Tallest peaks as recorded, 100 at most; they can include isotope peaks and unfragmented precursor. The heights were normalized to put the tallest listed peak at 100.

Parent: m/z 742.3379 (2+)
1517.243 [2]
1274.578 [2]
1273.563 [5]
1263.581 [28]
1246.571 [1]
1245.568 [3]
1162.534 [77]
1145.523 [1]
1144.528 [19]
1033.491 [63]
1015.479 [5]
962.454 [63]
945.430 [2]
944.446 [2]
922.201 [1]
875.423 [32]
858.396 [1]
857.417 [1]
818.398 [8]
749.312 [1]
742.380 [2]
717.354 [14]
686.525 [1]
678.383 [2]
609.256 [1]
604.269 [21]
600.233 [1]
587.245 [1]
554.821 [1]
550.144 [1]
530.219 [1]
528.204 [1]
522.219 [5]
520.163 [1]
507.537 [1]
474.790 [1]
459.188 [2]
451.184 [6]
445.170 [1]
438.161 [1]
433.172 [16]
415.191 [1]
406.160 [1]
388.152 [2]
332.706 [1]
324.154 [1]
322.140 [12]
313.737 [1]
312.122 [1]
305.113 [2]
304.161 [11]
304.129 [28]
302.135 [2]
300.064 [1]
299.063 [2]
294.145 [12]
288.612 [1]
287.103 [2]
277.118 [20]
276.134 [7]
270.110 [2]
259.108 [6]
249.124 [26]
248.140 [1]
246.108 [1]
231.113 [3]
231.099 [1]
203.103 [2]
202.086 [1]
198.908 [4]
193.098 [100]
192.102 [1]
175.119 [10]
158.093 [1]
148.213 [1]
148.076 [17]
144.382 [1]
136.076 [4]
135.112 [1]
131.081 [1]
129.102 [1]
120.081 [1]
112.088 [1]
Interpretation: (cam)-YTEASGTLGNEER
Match confidence: 0.80
Precursor neutral mass: 1482.661 Da
Annotation: y1+ 175.119, y2+ 304.161, y5+ 604.269, y6+ 717.354, y7+ 818.398, y8+ 875.423, y9+ 962.454, y10+ 1033.491, y11+ 1162.534, y12+ 1263.581, b2+ 322.140, b3+ 451.184, b4+ 522.219, b5+ 609.256, y1-NH3+ 158.093, y3-H2O+ 415.191, y4-NH3+ 530.219, y5-NH3+ 587.245, y8-H2O+ 857.417, y8-NH3+ 858.396, y9-H2O+ 944.446, y9-NH3+ 945.430, y10-H2O+ 1015.479, y11-H2O+ 1144.528, y12-H2O+ 1245.568, b2-H2O+ 304.129, b3-H2O+ 433.172, b7-H2O+ 749.312, a1+ 193.098, a2+ 294.145, internal TE-CO 203.103, internal TE 231.099, internal SGT 246.108, internal TEA 302.135, imm R-NH3 112.088, imm Y 136.076, y11-H2O+ isotope 1145.523, y12-H2O+ isotope 1246.571

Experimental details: This sample is of Schistosoma mansoni origin. The sample: material: esophageal fragment; time: adult, 45 days after mouse infection. The proteins had been digested by trypsin.